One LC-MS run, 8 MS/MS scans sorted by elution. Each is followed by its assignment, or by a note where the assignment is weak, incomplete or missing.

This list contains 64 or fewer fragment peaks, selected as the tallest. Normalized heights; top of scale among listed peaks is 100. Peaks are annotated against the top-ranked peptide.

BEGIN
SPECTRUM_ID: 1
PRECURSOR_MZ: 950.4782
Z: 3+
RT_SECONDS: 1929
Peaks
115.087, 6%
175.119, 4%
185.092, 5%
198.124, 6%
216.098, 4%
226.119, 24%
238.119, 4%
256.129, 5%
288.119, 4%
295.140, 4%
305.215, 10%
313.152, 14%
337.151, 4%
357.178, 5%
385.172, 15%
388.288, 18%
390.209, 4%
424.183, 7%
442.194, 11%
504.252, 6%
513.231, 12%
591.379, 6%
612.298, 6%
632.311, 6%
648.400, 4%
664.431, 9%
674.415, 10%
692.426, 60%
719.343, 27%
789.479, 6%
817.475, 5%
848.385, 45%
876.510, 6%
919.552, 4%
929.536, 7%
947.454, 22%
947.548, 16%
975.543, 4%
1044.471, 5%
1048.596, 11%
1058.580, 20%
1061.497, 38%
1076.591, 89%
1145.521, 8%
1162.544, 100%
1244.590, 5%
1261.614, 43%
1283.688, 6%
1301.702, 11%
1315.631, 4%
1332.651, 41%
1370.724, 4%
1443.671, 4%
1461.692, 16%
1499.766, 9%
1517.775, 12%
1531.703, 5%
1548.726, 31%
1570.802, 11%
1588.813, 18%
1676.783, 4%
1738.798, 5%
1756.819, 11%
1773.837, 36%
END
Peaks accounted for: y1 175.119, y3 390.209, y4 504.252, y5 632.311, y6 719.343, y7 848.385, y8 947.454, y9 1061.497, y10 1162.544, y11 1261.614, y12 1332.651, y13 1461.692, y14 1548.726, y15 1676.783, y16 1773.837, b4 692.426, b5 789.479, b6 876.510, b7 947.548, b8 1076.591, b10 1301.702, b12 1517.775, b13 1588.813, y9-NH3 1044.471, y10-NH3 1145.521, y11-NH3 1244.590, y12-NH3 1315.631, y13-H2O 1443.671, y14-NH3 1531.703, y16-NH3 1756.819, b4-H2O 674.415, b7-H2O 929.536, b8-H2O 1058.580, b10-H2O 1283.688, b11-H2O 1370.724, b12-H2O 1499.766, b13-H2O 1570.802, a4 664.431, a7 919.552, a8 1048.596, int. PS 185.092, int. PQ-CO 198.124, int. QS 216.098, int. PQ 226.119, int. PSA-H2O 238.119, int. PSA 256.129, int. SAE 288.119, int. PQS-H2O 295.140, int. PQS 313.152, int. PSAE 385.172, int. EPQS 442.194, int. PQSEA 513.231, int. GTK[TMTpro] 591.379, int. PQSEAV 612.298, whole tag 305.215
ID: TGTK[TMTpro]PSAEPQSEAVTNVESQNTNR
Confidence: very high
Share of listed intensity explained: 94%
Backbone bonds with an ion: 19 of 23
Order not fixed by the main ion series: T1-K4, T22-N23

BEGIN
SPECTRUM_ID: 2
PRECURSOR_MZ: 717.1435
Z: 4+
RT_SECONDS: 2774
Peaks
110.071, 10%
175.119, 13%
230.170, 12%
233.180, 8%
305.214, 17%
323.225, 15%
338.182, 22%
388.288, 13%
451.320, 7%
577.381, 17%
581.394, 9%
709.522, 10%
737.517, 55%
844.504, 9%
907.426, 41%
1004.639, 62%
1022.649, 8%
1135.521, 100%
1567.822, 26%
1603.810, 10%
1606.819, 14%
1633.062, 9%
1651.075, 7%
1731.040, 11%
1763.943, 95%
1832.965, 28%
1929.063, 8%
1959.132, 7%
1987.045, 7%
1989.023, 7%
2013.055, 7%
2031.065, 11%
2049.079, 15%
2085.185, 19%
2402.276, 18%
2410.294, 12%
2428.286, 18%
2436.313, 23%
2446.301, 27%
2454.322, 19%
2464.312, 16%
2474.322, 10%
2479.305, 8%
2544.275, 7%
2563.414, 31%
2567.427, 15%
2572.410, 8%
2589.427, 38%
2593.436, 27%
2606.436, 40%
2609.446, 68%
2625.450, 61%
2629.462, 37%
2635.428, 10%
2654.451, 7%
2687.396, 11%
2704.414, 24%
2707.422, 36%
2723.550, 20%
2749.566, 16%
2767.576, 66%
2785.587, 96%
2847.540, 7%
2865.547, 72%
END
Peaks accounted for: y1 175.119, y2 338.182, y7 907.426, y9 1135.521, y10 1567.822, y12 1763.943, b1 737.517, b7 1731.040, b9 1959.132, y13-H3PO4 1832.965, y15-H3PO4 2031.065, b4-H3PO4 1004.639, b7-H3PO4 1633.062, a1 709.522, p 2865.547, whole tag 305.214
ID: [TMTpro]-K[TMTpro]PTS[Phospho]PVK[TMTpro]PMPQNTEYR
Confidence: high
Share of listed intensity explained: 37%
Backbone bonds with an ion: 7 of 15
Order not fixed by the main ion series: P2-S4, P5-V6, P8-M9, P10-E14

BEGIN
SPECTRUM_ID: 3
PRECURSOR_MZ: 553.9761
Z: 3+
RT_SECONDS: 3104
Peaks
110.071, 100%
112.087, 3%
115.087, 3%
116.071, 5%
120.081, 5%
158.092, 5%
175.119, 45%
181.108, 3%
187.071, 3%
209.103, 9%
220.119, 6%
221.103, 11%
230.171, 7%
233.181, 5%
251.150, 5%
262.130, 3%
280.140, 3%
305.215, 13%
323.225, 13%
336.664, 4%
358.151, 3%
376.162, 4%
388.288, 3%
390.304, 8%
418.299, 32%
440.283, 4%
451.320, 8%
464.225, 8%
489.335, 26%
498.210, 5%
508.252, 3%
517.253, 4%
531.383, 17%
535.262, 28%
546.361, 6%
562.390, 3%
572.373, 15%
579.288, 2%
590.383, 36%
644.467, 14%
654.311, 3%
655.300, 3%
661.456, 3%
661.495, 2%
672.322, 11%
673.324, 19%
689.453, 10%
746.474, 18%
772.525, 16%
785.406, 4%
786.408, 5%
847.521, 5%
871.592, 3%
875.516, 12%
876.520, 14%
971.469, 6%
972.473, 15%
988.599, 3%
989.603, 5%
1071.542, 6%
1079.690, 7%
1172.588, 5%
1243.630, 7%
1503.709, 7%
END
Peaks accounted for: y1 175.119, y3 464.225, y4 535.262, y5 672.322, y5^2 336.664, y6 785.406, y8 971.469, b1 418.299, b2 489.335, b3 590.383, b4 689.453, b5 746.474, b6 875.516, b7 988.599, y1-NH3 158.092, y2-NH3 376.162, y4-H2O 517.253, y5-NH3 655.300, b3-H2O 572.373, a1 390.304, a3 562.390, a4 661.456, a6 847.521, int. HA-CO 181.108, int. GE 187.071, int. HA 209.103, int. LH 251.150, int. HAA 280.140, int. HAAW[Dioxidation] 498.210, imm H 110.071, imm R-NH3 112.087, whole tag 305.215
ID: [TMTpro]-LATVGELHAAW[Dioxidation]R
Confidence: high
Share of listed intensity explained: 65%
Backbone bonds with an ion: 10 of 11
Order not fixed by the main ion series: A10-W11

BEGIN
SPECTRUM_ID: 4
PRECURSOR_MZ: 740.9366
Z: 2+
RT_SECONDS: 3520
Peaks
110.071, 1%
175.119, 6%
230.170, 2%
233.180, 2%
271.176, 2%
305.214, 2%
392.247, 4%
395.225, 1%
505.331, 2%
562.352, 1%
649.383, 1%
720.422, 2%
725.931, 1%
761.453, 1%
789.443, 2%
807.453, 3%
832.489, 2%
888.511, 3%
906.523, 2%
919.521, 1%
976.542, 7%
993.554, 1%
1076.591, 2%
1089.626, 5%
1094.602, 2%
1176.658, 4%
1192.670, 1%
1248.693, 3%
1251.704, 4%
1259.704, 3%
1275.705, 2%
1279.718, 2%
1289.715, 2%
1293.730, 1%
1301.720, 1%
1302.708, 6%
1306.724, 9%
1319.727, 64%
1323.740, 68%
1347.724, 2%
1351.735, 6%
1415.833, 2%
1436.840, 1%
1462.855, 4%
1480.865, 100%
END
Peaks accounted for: y1 175.119, y7 761.453, y8 832.489, y9 919.521, y10 976.542, y11 1089.626, b1 392.247, b2 505.331, b3 562.352, b4 649.383, b5 720.422, b6 807.453, b7 906.523, b8 993.554, b9 1094.602, y2-NH3 271.176, b6-H2O 789.443, b7-H2O 888.511, b9-H2O 1076.591, p 1480.865, whole tag 305.214
ID: [TMTpro]-SIGSASVSTVLR
Confidence: high
Share of listed intensity explained: 44%
Backbone bonds with an ion: 10 of 11
Termini: one end was not made by the enzyme
Order not fixed by the main ion series: V10-L11

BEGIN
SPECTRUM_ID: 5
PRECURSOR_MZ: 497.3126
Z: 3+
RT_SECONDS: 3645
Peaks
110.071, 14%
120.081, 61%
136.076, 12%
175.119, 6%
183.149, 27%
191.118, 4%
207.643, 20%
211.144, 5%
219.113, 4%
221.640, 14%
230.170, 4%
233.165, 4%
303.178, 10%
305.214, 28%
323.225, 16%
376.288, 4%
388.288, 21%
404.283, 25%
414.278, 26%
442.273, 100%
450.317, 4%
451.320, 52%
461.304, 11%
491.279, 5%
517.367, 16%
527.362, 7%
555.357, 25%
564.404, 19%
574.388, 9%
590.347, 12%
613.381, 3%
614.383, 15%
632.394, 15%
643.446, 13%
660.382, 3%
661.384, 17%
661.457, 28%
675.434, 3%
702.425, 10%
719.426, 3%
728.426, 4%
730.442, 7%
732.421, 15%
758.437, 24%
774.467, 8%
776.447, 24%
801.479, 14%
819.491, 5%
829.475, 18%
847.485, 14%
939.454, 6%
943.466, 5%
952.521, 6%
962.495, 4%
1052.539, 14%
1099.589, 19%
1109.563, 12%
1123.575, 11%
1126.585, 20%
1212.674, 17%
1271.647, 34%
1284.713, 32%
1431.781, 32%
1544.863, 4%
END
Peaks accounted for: none
ID: none found

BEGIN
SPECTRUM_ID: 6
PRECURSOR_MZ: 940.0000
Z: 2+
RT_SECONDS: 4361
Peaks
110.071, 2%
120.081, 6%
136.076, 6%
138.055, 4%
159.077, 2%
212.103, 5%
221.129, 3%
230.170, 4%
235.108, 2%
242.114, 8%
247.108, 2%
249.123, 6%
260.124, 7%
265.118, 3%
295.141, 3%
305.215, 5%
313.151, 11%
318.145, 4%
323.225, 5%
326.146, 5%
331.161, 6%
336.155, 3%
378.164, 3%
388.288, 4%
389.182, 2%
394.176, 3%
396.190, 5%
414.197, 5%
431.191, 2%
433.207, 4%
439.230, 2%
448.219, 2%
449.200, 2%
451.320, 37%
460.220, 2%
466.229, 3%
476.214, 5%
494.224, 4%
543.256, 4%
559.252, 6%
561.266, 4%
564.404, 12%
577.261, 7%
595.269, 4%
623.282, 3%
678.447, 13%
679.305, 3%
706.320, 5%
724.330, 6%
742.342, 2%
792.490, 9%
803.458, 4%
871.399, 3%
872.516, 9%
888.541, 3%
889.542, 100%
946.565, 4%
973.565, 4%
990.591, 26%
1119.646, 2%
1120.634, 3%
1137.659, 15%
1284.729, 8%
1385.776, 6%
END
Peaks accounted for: y1 451.320, y2 564.404, y3 678.447, y4 792.490, y5 889.542, y6 990.591, y7 1137.659, y8 1284.729, y9 1385.776, b2 159.077, b3 260.124, b4 331.161, b5 494.224, b6 595.269, b7 742.342, y5-NH3 872.516, y6-NH3 973.565, y7-H2O 1119.646, y7-NH3 1120.634, b3-H2O 242.114, b4-H2O 313.151, b5-H2O 476.214, b6-H2O 577.261, b7-H2O 724.330, b8-H2O 871.399, a5 466.229, int. PN 212.103, int. TF-CO 221.129, int. AY 235.108, int. YT-H2O 247.108, int. TF 249.123, int. YT 265.118, int. TAY-H2O 318.145, int. PNN 326.146, int. TAY 336.155, int. TFF 396.190, int. PNNI 439.230, int. FTPN 460.220, int. YTFF 559.252, imm F 120.081, imm Y 136.076, whole tag 305.215
ID: TGTAYTFFTPNNIK[TMTpro]
Confidence: very high
Share of listed intensity explained: 83%
Backbone bonds with an ion: 12 of 13
Order not fixed by the main ion series: T1-G2

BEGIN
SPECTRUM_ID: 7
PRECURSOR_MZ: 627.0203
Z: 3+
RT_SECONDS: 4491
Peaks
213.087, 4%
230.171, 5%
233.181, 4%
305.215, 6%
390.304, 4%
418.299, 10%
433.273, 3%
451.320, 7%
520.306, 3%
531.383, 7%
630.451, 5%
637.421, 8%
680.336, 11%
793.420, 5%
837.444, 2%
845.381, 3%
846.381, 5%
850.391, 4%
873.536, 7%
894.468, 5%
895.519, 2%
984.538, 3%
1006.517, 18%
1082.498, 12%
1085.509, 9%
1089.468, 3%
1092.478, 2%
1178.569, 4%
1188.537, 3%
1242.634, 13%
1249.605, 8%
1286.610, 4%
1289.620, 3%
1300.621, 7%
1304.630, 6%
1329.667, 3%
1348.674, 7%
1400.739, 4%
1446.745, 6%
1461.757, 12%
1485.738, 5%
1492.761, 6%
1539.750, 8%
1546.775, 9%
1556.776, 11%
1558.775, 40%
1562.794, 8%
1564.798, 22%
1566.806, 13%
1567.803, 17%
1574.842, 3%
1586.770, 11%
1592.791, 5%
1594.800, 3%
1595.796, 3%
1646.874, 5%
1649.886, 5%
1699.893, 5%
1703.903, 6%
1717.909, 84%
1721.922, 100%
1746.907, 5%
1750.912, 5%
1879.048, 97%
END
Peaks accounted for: y1 451.320, y3 637.421, y6 1006.517, y8 1178.569, y9 1249.605, y10 1348.674, y11 1461.757, b1 418.299, b2 531.383, b3 630.451, b6 873.536, b9 1242.634, b10 1329.667, a1 390.304, p 1879.048, whole tag 305.215
ID: [TMTpro]-ILVAGDTMDSVK[TMTpro] plus a sodium ion in place of a proton (+21.982 Da), site not determined
Confidence: high

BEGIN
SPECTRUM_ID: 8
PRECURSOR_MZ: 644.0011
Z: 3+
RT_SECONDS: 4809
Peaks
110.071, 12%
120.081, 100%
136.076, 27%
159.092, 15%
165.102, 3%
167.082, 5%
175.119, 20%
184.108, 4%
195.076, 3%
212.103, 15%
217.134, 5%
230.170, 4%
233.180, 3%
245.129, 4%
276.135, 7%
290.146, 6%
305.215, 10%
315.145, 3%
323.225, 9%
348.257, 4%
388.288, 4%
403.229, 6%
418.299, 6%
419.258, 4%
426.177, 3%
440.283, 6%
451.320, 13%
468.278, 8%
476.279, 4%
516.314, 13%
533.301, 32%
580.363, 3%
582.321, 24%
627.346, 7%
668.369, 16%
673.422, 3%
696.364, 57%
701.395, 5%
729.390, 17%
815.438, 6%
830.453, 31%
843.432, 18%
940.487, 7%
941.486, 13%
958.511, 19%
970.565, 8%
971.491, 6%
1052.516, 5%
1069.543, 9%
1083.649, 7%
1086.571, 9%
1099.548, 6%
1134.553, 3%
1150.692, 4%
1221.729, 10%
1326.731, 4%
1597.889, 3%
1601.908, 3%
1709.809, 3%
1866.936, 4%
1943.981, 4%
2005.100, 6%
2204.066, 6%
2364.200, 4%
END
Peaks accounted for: y1 175.119, y2 290.146, y3 403.229, y4 516.314, y6 830.453, y7 958.511, y8 1086.571, b1 419.258, b2 476.279, b3 533.301, b4 696.364, b5 843.432, b6 971.491, b7 1099.548, y5-NH3 627.346, y7-NH3 941.486, y8-NH3 1069.543, a4 668.369, a5 815.438, int. FQ 276.135, int. QW 315.145, imm F 120.081, imm Y 136.076, imm W 159.092, whole tag 305.215
ID: [TMTpro]-NGGYFQQWQLLDR via the M+1 peak
Confidence: very high
Share of listed intensity explained: 64%
Backbone bonds with an ion: 11 of 12
Order not fixed by the main ion series: W8-Q9

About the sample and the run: Sample source (organism): Rattus norvegicus. Recorded for this sample: material: hippocampus; time: aged (70 weeks old at start); tmt mix: ethanol gavage and water gavage rats; fraction: 7. The enzyme used for digestion was trypsin. Instrument = Q Exactive HF.